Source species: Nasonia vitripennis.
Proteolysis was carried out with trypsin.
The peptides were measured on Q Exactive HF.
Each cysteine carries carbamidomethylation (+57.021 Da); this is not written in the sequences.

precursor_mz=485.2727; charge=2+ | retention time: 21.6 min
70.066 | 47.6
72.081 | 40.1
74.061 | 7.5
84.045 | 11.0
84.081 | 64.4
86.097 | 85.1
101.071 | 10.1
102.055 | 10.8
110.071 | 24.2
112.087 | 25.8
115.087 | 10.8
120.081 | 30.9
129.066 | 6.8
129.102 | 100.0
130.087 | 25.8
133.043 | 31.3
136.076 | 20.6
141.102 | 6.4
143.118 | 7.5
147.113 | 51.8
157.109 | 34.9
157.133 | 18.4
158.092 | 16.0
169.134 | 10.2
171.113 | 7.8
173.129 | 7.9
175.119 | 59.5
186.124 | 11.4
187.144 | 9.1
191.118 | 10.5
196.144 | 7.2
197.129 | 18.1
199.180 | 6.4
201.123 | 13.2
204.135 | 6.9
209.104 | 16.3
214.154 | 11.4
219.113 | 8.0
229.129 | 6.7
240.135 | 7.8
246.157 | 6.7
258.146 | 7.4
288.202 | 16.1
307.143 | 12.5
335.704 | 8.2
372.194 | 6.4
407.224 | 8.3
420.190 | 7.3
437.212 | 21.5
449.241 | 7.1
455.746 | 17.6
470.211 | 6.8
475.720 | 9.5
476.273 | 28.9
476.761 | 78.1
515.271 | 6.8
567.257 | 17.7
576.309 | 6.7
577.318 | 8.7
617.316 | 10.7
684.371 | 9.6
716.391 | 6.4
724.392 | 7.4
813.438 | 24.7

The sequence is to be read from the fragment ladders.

The precursor has m/z 485.2727 and charge 2+, which gives a neutral mass of 968.531 Da.

The y series is read from the C-terminus and starts from water plus a proton (19.018):
y1 175.119: +156.101 = R
y2 246.157: +71.038 = A
y(n) 617.316: +371.159 = an open gap
y(n) 716.391: +99.075 = V
y(n) 813.438: +97.047 = P
MH+ exceeds the last y ion by 156.10, corresponding to R

From these steps alone: RPV<371.159>AR.

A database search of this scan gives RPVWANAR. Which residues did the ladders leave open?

371.159 = WAN (calculated 371.159)
Its calculated mass is 968.530 Da, and the precursor gives 968.531.

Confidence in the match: 99%
Interpreted peaks: [(70.066, "immonium P"), (72.081, "immonium V"), (112.087, "immonium R-17"), (157.109, "y1-18"), (158.092, "y1-17"), (175.119, "y1"), (229.129, "y2-17"), (246.157, "y2"), (407.224, "y7^2"), (476.273, "precursor-18^2"), (476.761, "precursor-17^2"), (617.316, "y5"), (716.391, "y6"), (724.392, "b6"), (813.438, "y7")]